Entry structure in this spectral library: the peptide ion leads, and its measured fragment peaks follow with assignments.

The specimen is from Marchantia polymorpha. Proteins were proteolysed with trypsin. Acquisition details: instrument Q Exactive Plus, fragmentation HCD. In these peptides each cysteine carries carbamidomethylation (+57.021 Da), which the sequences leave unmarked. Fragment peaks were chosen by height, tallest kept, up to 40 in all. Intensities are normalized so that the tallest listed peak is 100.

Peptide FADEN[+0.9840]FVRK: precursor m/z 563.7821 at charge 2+
101.071 9
102.055 10 immonium E
110.071 14
120.081 100 immonium F
129.066 13
129.102 29 y1-H2O
130.086 12 y1-NH3
136.076 39
141.065 9
147.113 16 y1
169.061 18
173.128 9
175.118 17
186.087 62
191.117 36 a2
200.103 12
207.112 11
219.112 30 b2
228.134 15
329.182 9
333.152 9
334.139 17 b3
346.176 17
429.174 9
454.728 9 y7(2+)
490.246 14 y8(2+)
507.235 15
542.303 21
545.270 10
549.352 25 y4
606.303 15
607.302 22
664.371 30 y5
729.408 10
793.413 38 y6
876.464 21
908.450 40 y7
909.438 14
940.462 21
979.479 18 y8
Probability correct: 99%

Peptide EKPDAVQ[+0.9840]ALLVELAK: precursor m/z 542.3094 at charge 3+
101.071 15
102.055 33 a1
120.081 38
129.102 47 y1-H2O
147.113 24 y1
157.133 15
185.165 41 internal LV-CO
199.181 14
201.123 15 y2-NH3
213.159 16 internal LV
218.149 18 y2
228.134 14
229.118 27 internal VQ[+0.9840]
240.135 25 b2-H2O
284.123 26 internal PDA
331.234 21 y3
342.203 25 internal LVE
383.191 18 internal PDAV
411.215 14
416.260 24
460.275 35 y4
523.250 20 b5-H2O
526.324 14
559.345 96 y5
580.346 12
583.271 12 internal PDAVQ[+0.9840]A
588.308 55
602.336 13
622.328 17
672.429 100 y6
679.418 12
687.373 27
751.362 16 b7-H2O
769.368 15 b7
785.507 31 y7
822.396 29 b8-H2O
840.403 38 b8
856.541 28 y8
953.486 24 b9
985.585 14 y9
Probability correct: 99%

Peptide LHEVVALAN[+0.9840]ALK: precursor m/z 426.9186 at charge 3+
110.071 14 immonium H
120.080 27
129.102 39 y1-H2O
130.086 18 y1-NH3
136.075 26
143.117 15 internal VA-CO
147.112 39 y1
157.133 33 internal AL-CO
171.112 11 internal VA
175.118 25
185.127 14 internal AL
187.071 12 internal AN[+0.9840]
213.158 8
226.136 9
242.183 8 y2-H2O
251.149 40 b2
258.107 34 internal AN[+0.9840]A
260.197 22 y2
267.107 9 internal HE
300.154 13 internal LAN[+0.9840]
322.186 13
331.233 31 y3
343.195 9
348.166 8 internal HEV-H2O
366.112 16
366.177 9 internal HEV
371.189 18 internal ALAN[+0.9840]
380.191 60 b3
394.170 9
421.252 11
446.258 39 y4
451.269 8
479.258 56 b4
517.295 100 y5
550.295 16
578.328 40 b5
630.380 43 y6
649.365 50 b6
682.441 8
701.418 26 y7
Probability correct: 99%